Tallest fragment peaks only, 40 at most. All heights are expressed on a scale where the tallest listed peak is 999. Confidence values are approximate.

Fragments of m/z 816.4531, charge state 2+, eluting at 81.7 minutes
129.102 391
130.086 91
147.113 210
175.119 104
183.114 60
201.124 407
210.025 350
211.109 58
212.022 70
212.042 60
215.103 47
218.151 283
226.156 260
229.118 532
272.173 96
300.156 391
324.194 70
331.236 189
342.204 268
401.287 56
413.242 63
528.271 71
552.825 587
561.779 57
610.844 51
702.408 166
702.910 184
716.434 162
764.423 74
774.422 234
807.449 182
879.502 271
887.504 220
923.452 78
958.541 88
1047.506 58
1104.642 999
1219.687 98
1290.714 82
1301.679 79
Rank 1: EVLADPKYGSQILAK - confident
Mods: none | Theoretical neutral mass: 1630.8930 Da | Mass error: -0.8 ppm | Explained intensity: 78% | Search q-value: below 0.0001 | Source protein: Small ribosomal subunit protein uS7 (rpsG, Q9HWD1) | Location: 11-25 | Taxon: Pseudomonas aeruginosa | Order not shown by the fragments: E1-V2, P6-K7, G9-I12
Labelled peaks:
129.102 391 y1-H2O
130.086 91 y1-NH3
147.113 210 y1
175.119 104 ?
183.114 60 ?
201.124 407 a2
210.025 350 ?
211.109 58 b2-H2O
212.022 70 ?
212.042 60 ?
215.103 47 ?
218.151 283 y2
226.156 260 int PK
229.118 532 b2
272.173 96 ?
300.156 391 int LAD
324.194 70 b3-H2O
331.236 189 y3
342.204 268 b3
401.287 56 ?
413.242 63 b4
528.271 71 b5
552.825 587 y10++
561.779 57 ?
610.844 51 ?
702.408 166 y13++
702.910 184 y13++ isotope
716.434 162 y7
764.423 74 ?
774.422 234 ?
807.449 182 precursor-H2O++
879.502 271 y8
887.504 220 ?
923.452 78 ?
958.541 88 ?
1047.506 58 ?
1104.642 999 y10
1219.687 98 y11
1290.714 82 y12
1301.679 79 b12

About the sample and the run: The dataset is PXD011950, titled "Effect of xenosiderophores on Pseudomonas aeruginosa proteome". The sample derives from Pseudomonas aeruginosa PAO1. The protease here was trypsin. Recorded on Q Exactive.